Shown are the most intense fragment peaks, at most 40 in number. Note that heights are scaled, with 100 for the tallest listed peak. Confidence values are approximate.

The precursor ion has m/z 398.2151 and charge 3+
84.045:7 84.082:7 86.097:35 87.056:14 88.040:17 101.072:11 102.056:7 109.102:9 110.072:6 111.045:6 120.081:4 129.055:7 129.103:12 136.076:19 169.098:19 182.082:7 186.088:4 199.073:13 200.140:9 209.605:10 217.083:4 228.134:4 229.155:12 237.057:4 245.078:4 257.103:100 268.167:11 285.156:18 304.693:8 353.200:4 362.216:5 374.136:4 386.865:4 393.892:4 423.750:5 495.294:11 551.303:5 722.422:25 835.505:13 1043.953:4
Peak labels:
| m/z | ion |
|---|---|
| 182.082 | y1 +Y |
| 495.294 | y4 +GKK |
| 304.693 | y5 2+ +L |
| 722.422 | y6 +N |
| 835.505 | y7 +I |
| 353.200 | y6-NH3 2+ |
| 87.056 | a1 |
| 285.156 | int(NLG) |
| 84.045 | imm E-H2O |
| 84.082 | imm K-NH3 |
| 86.097 | imm L/I |
| 102.056 | imm E |
| 136.076 | imm Y |
Possible sequences:
  NENINLGKKY | 0.99
Formula: C52H85N15O17
Calculated monoisotopic mass: 1191.6248 Da
Share of listed intensity explained: 37%
Bonds covered: 5 of 9
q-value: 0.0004
Taxon: Homo sapiens
Precursor neutral mass: 1191.623 Da

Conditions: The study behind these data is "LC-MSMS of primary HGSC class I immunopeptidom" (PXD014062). The sample was prepared from Homo sapiens. No digest: the peptides were measured without adding a protease. The instrument used was Q Exactive HF.